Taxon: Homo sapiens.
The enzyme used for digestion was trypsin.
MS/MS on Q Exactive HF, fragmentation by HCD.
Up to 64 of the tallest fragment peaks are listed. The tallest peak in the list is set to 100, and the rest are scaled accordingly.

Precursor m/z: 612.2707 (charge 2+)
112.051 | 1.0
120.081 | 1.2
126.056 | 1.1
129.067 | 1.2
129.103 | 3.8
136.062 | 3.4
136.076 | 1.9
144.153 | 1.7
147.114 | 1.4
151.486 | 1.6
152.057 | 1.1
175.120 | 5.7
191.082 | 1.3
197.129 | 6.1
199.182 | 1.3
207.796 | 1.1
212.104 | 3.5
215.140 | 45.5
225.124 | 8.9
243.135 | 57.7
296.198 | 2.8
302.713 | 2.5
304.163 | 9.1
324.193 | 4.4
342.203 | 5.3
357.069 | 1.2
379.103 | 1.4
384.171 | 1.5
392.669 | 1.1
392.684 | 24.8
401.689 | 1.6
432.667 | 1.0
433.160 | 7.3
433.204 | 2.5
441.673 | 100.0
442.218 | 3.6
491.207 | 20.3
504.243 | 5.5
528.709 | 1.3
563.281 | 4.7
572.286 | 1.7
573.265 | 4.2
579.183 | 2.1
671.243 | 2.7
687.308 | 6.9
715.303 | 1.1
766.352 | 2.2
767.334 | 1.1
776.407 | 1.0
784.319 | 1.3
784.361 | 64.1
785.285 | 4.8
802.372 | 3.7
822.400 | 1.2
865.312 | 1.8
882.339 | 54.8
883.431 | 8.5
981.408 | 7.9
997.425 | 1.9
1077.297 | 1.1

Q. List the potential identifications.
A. EIVPNS[Phospho]AEER
Confidence in the match: 0.99

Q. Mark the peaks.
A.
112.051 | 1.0 none
120.081 | 1.2 none
126.056 | 1.1 none
129.067 | 1.2 none
129.103 | 3.8 none
136.062 | 3.4 none
136.076 | 1.9 none
144.153 | 1.7 none
147.114 | 1.4 none
151.486 | 1.6 none
152.057 | 1.1 none
175.120 | 5.7 y(1)
191.082 | 1.3 none
197.129 | 6.1 int(VP)
199.182 | 1.3 none
207.796 | 1.1 none
212.104 | 3.5 int(PN)
215.140 | 45.5 a(2)
225.124 | 8.9 b(2)-H2O
243.135 | 57.7 b(2)
296.198 | 2.8 none
302.713 | 2.5 none
304.163 | 9.1 y(2)
324.193 | 4.4 b(3)-H2O
342.203 | 5.3 b(3)
357.069 | 1.2 none
379.103 | 1.4 int(PNS[Phospho])
384.171 | 1.5 none
392.669 | 1.1 none
392.684 | 24.8 y(7)-H3PO4²⁺
401.689 | 1.6 none
432.667 | 1.0 y(7)-H2O²⁺
433.160 | 7.3 y(7)-NH3²⁺
433.204 | 2.5 y(3)
441.673 | 100.0 y(7)²⁺
442.218 | 3.6 y(8)-H3PO4²⁺
491.207 | 20.3 y(8)²⁺
504.243 | 5.5 y(4)
528.709 | 1.3 none
563.281 | 4.7 prec-H3PO4²⁺
572.286 | 1.7 none
573.265 | 4.2 y(5)-H3PO4
579.183 | 2.1 int(PNS[Phospho]AE)
671.243 | 2.7 y(5)
687.308 | 6.9 y(6)-H3PO4
715.303 | 1.1 none
766.352 | 2.2 none
767.334 | 1.1 none
776.407 | 1.0 none
784.319 | 1.3 none
784.361 | 64.1 y(7)-H3PO4
785.285 | 4.8 y(6)
802.372 | 3.7 none
822.400 | 1.2 b(8)-H3PO4
865.312 | 1.8 y(7)-NH3
882.339 | 54.8 y(7)
883.431 | 8.5 y(8)-H3PO4
981.408 | 7.9 y(8)
997.425 | 1.9 none
1077.297 | 1.1 none

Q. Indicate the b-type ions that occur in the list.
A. b2 and b3.